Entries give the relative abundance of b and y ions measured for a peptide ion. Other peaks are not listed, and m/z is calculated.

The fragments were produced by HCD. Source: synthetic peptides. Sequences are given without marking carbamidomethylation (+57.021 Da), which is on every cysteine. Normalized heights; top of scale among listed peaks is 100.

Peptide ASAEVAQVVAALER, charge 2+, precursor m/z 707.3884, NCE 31
	159.076[7.0] = b2+
	175.119[9.0] = y1+
	230.114[6.0] = b3+
	304.162[6.0] = y2+
	359.156[42.0] = b4+
	417.246[9.0] = y3+
	458.225[20.0] = b5+
	488.283[16.0] = y4+
	529.262[9.0] = b6+
	559.320[29.0] = y5+
	657.320[7.0] = b7+
	658.388[55.0] = y6+
	756.389[6.0] = b8+
	757.457[42.0] = y7+
	855.457[2.0] = b9+
	885.515[55.0] = y8+
	956.552[100.0] = y9+
	1055.621[32.0] = y10+
	1184.663[6.0] = y11+
	1255.700[2.0] = y12+

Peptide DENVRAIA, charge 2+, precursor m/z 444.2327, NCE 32
	203.139[2.0] = y2+
	245.077[29.0] = b2+
	307.648[14.0] = b5++
	343.167[3.0] = b6++
	359.120[7.0] = b3+
	430.277[23.0] = y4+
	458.188[1.0] = b4+
	529.346[24.0] = y5+
	614.289[25.0] = b5+
	643.389[100.0] = y6+
	685.326[40.0] = b6+
	772.431[2.0] = y7+
	798.410[5.0] = b7+

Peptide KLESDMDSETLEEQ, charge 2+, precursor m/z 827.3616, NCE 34
	147.076[100.0] = y1+
	242.186[3.0] = b2+
	276.119[12.0] = y2+
	371.229[8.0] = b3+
	405.162[4.0] = y3+
	458.261[4.0] = b4+
	568.742[4.0] = b10++
	573.288[10.0] = b5+
	704.328[12.0] = b6+
	819.355[22.0] = b7+
	906.387[9.0] = b8+
	1035.430[15.0] = b9+
	1136.478[21.0] = b10+
	1249.562[8.0] = b11+
	1378.604[3.0] = b12+

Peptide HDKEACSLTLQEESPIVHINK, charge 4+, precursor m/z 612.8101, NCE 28
	147.113[25.0] = y1+
	253.093[10.0] = b2+
	261.156[22.0] = y2+
	371.153[10.0] = b6++
	374.240[9.0] = y3+
	410.756[79.0] = y7++
	431.898[6.0] = y11+++
	454.272[30.0] = y8++
	469.593[7.0] = y12+++
	471.211[19.0] = b8++
	471.554[7.0] = b12+++
	511.299[44.0] = y4+
	521.735[61.0] = b9++
	543.579[9.0] = b14+++
	578.277[48.0] = b10++
	581.268[11.0] = b5+
	583.314[6.0] = y10++
	610.367[47.0] = y5+
	642.306[48.0] = b11++
	647.344[17.0] = y11++
	706.827[62.0] = b12++
	723.451[15.0] = y6+
	741.298[7.0] = b6+
	754.409[15.0] = y13++
	771.349[28.0] = b13++
	814.865[20.0] = b14++
	820.504[100.0] = y7+
	907.536[56.0] = y8+
	1036.579[17.0] = y9+
	1165.621[14.0] = y10+

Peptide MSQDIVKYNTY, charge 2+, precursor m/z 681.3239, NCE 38
	182.081[92.4] = y1+
	219.080[45.5] = b2+
	283.129[69.7] = y2+
	347.138[12.1] = b3+
	397.172[9.1] = y3+
	462.165[100.0] = b4+
	560.235[6.1] = y4+
	575.249[18.2] = b5+
	674.318[6.1] = b6+
	688.330[89.4] = y5+
	787.398[47.0] = y6+
	900.483[10.6] = y7+
	965.476[10.6] = b8+
	1015.509[12.1] = y8+
	1079.519[6.1] = b9+

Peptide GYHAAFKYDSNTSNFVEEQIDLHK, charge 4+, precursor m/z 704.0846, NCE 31
	147.113[16.0] = y1+
	221.092[2.0] = b2+
	284.172[45.0] = y2+
	313.187[3.0] = y5++
	358.151[47.0] = b3+
	377.216[2.0] = y6++
	397.256[35.0] = y3+
	429.188[31.0] = b4+
	441.738[4.0] = y7++
	452.539[2.0] = b12+++
	469.730[3.0] = b8++
	500.225[32.0] = b5+
	506.259[9.0] = y8++
	512.283[42.0] = y4+
	527.243[6.0] = b9++
	555.793[7.0] = y9++
	568.586[6.0] = b15+++
	570.759[4.0] = b10++
	625.367[45.0] = y5+
	627.781[8.0] = b11++
	629.327[2.0] = y10++
	647.294[25.0] = b6+
	678.304[16.0] = b12++
	721.820[18.0] = b13++
	730.324[5.0] = b19+++
	753.425[26.0] = y6+
	775.389[8.0] = b7+
	778.842[91.0] = b14++
	819.396[3.0] = y21+++
	837.410[5.0] = y14++
	852.376[59.0] = b15++
	880.926[3.0] = y15++
	882.468[50.0] = y7+
	901.910[9.0] = b16++
	938.452[6.0] = b8+
	966.432[6.0] = b17++
	1011.511[100.0] = y8+
	1053.479[5.0] = b9+
	1110.579[20.0] = y9+
	1140.511[2.0] = b10+
	1254.554[3.0] = b11+
	1257.647[4.0] = y10+
	1355.601[2.0] = b12+
	1442.634[2.0] = b13+
	1458.722[2.0] = y12+